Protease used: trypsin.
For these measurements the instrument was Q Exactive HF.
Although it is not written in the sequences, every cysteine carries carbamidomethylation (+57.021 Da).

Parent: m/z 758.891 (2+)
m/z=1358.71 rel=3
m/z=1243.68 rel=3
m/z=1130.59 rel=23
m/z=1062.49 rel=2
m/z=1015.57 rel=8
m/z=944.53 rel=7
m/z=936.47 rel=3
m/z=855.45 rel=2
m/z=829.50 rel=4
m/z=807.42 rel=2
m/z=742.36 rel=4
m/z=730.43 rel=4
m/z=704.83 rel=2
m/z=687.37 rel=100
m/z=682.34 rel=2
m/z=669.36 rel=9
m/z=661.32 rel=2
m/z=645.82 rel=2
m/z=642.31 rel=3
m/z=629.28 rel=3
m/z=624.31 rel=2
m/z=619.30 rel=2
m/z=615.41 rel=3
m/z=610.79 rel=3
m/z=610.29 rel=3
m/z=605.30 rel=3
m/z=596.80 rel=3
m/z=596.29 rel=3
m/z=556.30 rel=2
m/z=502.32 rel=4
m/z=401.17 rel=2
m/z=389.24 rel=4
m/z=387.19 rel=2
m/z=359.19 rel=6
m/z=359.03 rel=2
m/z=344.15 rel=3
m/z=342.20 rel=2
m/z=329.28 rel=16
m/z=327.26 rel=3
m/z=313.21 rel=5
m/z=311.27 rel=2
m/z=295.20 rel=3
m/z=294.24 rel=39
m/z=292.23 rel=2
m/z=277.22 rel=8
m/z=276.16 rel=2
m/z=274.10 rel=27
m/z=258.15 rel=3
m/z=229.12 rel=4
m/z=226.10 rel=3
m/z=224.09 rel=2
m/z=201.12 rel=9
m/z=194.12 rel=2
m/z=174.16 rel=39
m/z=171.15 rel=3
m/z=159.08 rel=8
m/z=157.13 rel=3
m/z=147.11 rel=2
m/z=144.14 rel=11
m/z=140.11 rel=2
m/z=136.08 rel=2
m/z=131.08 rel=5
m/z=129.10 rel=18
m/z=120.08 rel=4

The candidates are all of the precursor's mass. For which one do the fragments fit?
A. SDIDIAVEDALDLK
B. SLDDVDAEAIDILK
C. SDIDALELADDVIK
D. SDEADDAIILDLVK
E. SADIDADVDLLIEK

E - SADIDADVDLLIEK. Ion matches (b and y): 1 for A, 2 for B, 2 for C, 1 for D and 15 for E.

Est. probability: 99%
Explained peaks:
  147.11 y1
  276.16 y2
  389.24 y3
  502.32 y4
  615.41 y5
  730.43 y6
  829.50 y7
  944.53 y8
  1015.57 y9
  1130.59 y10
  1243.68 y11
  1358.71 y12
  159.08 b2
  274.10 b3
  387.19 b4
  129.10 y1-18
  258.15 y2-18
  131.08 a2
  359.19 a4
  342.20 int. DLL
  344.15 int. DID
  401.17 int. DADV